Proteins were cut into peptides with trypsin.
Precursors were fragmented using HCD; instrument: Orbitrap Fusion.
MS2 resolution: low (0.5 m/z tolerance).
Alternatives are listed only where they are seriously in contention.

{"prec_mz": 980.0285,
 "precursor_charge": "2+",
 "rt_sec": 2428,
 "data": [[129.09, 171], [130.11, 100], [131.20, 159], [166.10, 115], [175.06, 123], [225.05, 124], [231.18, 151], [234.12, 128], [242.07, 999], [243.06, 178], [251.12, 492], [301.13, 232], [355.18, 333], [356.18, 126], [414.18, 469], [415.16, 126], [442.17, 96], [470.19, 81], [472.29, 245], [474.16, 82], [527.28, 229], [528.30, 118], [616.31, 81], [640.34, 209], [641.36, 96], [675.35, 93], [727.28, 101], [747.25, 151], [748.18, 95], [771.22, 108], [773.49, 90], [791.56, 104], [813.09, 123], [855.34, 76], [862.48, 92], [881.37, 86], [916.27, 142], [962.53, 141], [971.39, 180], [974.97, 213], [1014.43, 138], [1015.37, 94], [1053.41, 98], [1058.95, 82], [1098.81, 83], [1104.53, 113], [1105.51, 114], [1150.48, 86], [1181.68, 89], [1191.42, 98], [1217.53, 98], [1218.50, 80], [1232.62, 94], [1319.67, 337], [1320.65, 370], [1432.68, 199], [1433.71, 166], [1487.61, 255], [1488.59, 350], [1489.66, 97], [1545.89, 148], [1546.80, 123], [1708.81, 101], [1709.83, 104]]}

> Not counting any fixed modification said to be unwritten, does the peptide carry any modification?
The answer is no.

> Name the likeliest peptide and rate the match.
LHYLLSQELDTETIRK
ID confidence: 99%

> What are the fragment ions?
y1-H2O at 129.09, b2-NH3 at 234.12, b2 at 251.12, b3 at 414.18, b3 iso1 at 415.16, b4 at 527.28, b5 at 640.34, b5 iso1 at 641.36, b6 at 727.28, y13++ at 773.49, b7 at 855.34, y7 at 862.48, y9 at 1104.53, y10 at 1232.62, y11 at 1319.67, y12 at 1432.68, y12 iso1 at 1433.71, y13 at 1545.89, y13 iso1 at 1546.80, y14 at 1708.81, y14 iso1 at 1709.83

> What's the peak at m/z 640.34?
The ion at m/z 640.34 is b5, corresponding to the first 5 residues (LHYLL), charge 1+.

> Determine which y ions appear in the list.
y7, y9, y10, y11, y12, y13 and y14.